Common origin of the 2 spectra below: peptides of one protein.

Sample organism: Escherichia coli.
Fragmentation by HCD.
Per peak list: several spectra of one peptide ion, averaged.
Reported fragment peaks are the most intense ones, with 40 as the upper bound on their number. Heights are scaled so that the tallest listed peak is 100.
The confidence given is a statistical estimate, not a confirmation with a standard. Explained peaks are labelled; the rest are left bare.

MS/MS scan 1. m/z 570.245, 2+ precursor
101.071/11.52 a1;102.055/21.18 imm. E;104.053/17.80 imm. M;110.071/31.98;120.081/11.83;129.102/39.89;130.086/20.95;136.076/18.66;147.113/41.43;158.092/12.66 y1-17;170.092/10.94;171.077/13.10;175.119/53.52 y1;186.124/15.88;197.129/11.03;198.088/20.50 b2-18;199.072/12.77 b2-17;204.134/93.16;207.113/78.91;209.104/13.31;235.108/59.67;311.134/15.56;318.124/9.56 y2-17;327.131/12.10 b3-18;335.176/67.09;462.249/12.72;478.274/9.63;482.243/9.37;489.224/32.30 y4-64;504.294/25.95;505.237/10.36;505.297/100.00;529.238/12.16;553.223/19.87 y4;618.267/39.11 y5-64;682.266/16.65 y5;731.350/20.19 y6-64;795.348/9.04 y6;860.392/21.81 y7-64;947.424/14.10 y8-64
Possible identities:
#1 QSELEAM(+15.99)C(+57.02)R (confident)

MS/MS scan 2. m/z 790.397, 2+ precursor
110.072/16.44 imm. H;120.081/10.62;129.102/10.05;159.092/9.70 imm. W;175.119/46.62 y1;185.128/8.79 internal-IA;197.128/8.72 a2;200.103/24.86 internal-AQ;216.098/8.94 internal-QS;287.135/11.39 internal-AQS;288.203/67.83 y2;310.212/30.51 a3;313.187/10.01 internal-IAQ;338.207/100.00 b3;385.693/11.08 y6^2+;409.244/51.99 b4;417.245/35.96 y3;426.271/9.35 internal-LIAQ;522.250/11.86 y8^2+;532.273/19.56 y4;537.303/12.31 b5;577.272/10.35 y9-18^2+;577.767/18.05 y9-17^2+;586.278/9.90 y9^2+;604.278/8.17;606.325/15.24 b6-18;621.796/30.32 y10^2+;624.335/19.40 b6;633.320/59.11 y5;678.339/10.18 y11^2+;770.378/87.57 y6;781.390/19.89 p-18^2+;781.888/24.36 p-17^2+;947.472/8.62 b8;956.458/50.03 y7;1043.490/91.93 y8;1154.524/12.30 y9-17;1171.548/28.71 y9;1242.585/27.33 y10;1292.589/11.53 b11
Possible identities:
#1 Q(-17.03)LIAQSWHTDEIR (confident)

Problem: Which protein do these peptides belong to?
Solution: Phosphoenolpyruvate carboxylase (ppc, P00864).

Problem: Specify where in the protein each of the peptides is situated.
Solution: QLIAQSWHTDEIR (180-192), QSELEAMCR (747-755).

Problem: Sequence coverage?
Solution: The coverage comes to 22 of 883 residues, or 2%.